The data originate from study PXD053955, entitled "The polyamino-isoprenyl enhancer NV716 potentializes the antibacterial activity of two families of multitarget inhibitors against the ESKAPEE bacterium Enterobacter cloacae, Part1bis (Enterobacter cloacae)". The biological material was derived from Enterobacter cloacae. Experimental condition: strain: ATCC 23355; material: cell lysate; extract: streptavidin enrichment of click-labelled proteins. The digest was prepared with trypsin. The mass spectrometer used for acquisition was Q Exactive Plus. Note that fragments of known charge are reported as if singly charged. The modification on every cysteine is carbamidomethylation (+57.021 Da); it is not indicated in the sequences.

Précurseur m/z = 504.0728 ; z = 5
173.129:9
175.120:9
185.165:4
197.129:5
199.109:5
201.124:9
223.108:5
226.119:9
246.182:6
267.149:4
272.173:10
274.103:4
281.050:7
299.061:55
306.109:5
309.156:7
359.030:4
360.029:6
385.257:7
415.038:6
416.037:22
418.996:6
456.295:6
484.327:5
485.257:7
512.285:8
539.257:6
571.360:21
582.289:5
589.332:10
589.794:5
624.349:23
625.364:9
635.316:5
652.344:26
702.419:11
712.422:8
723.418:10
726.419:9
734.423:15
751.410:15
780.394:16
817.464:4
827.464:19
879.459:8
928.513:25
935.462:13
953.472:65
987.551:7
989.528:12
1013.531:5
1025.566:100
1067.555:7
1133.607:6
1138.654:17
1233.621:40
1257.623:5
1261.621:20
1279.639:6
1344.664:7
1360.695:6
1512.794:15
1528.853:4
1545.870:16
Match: KHESGIVSDPQTVLPTTTLHEVK - 99%
Molecular formula: C110H182N30O37
Monoisotopic mass: 2515.3282 Da
Share of listed intensity explained: 54%
Source protein: Inosine-5'-monophosphate dehydrogenase (guaB, A0A330EP11)
Neutral mass: 2515.328 Da
Annotated peaks: 173.129 int TV-CO, 199.109 int PT, 201.124 int TV, 226.119 int PQ, 246.182 y2, 274.103 int ESG, 512.285 y4, 539.257 b5, 589.794 b11^2+, 624.349 a6, 625.364 y5, 635.316 b6-NH3, 652.344 b6, 723.418 a7, 726.419 y6, 751.410 b7, 827.464 y7, 928.513 y8, 935.462 b9-H2O, 953.472 b9, 1025.566 y9, 1138.654 y10, 1261.621 b12-H2O, 1279.639 b12, 1360.695 b13-H2O, 1545.870 y14-H2O